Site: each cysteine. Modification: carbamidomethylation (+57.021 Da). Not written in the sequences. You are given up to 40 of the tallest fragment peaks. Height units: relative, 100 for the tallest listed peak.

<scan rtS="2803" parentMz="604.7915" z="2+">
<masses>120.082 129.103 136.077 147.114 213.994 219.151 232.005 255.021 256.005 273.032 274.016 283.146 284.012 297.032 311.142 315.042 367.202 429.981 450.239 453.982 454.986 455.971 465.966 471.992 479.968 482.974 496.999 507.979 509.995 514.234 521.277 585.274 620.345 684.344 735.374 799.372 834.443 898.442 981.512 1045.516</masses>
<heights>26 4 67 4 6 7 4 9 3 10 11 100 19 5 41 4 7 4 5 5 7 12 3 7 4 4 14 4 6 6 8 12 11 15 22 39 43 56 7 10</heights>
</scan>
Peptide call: YFVDVAM(ox)GYK
Certainty: 0.99
Modified residues: oxidation on M7; Elemental formula: C57H81N11O16S; Calculated monoisotopic mass: 1207.5583 Da; Precursor error: +8.4 ppm; Share of listed intensity explained: 77%; Bond coverage: 8 of 9; Protein: Tryptophan 5-hydroxylase 2 (TPH2, Q8IWU9); Location: 193-202; Taxon: Homo sapiens; Precursor neutral mass: 1207.568 Da; Order not fixed by the main ion series: G8-Y9
Matched peaks:
| m/z | ion |
|---|---|
| 120.082 | imm. F |
| 129.103 | y1-H2O |
| 136.077 | imm. Y |
| 147.114 | y1 |
| 283.146 | a2 |
| 311.142 | b2 |
| 367.202 | y3 |
| 450.239 | y4-CH4SO |
| 514.234 | y4 |
| 521.277 | y5-CH4SO |
| 585.274 | y5 |
| 620.345 | y6-CH4SO |
| 684.344 | y6 |
| 735.374 | y7-CH4SO |
| 799.372 | y7 |
| 834.443 | y8-CH4SO |
| 898.442 | y8 |
| 981.512 | y9-CH4SO |
| 1045.516 | y9 |

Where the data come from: The sample was sourced from Homo sapiens. enzyme=trypsin. Ions fragmented via HCD.